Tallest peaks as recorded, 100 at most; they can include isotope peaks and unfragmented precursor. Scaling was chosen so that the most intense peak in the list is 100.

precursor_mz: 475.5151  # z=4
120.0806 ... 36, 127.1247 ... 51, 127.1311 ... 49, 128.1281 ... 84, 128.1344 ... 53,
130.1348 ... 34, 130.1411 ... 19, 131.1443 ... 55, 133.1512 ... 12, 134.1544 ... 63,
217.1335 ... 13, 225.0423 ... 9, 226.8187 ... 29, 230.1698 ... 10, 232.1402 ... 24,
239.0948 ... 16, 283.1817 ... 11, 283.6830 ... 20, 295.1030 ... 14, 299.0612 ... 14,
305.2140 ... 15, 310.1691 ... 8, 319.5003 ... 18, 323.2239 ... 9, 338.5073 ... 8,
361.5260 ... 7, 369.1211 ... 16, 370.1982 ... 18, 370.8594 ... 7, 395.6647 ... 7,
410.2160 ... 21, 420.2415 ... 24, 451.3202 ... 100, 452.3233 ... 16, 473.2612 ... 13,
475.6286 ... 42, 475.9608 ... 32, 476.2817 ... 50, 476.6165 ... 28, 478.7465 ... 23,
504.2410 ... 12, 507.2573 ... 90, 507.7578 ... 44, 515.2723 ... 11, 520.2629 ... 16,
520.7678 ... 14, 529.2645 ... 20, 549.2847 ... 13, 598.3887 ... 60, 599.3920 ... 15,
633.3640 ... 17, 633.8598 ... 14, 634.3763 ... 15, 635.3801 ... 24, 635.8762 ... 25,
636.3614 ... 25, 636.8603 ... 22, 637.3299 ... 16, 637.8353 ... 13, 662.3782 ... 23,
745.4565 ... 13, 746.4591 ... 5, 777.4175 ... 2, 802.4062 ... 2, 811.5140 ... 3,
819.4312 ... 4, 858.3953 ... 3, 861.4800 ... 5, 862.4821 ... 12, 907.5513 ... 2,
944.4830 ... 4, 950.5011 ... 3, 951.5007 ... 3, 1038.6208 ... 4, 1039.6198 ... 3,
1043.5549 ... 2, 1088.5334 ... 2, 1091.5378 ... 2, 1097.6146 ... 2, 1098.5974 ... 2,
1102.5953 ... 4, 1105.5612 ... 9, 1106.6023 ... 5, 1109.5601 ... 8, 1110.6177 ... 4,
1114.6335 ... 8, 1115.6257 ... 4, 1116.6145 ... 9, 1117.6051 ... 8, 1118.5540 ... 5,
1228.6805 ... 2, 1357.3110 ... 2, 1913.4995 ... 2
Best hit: (tmtpro)-DEGGRHTPFFK(tmtpro)
Confidence: near certain
Runners-up: -
Elemental formula: C74[13C]14H133N19[15N]4O23 | Monoisotopic mass: 1898.0296 Da | Precursor error: +0.9 ppm | Matched intensity: 48% | Cleavages seen: 7 of 10 | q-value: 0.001 | Measured neutral mass: 1898.031 Da | Order not fixed by the main ion series: G3-R5, T7-P8
Peaks accounted for:
451.3202,y1
598.3887,y2
745.4565,y3
420.2415,b1
549.2847,b2
819.4312,b5
410.2160,b5(2+)
478.7465,b6(2+)
319.5003,b6(3+)
802.4062,b5-17
520.2629,b7-18(2+)
120.0806,Imm-F
305.2140,whole tag
127.1247,reporter
127.1311,reporter
128.1281,reporter
128.1344,reporter
130.1348,reporter
130.1411,reporter
131.1443,reporter
133.1512,reporter
134.1544,reporter
452.3233,y1+i
520.7678,b7-18(2+)+i
599.3920,y2+i
746.4591,y3+i

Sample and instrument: The peptides come from proteins digested with trypsin. Recorded on Orbitrap Fusion Lumos.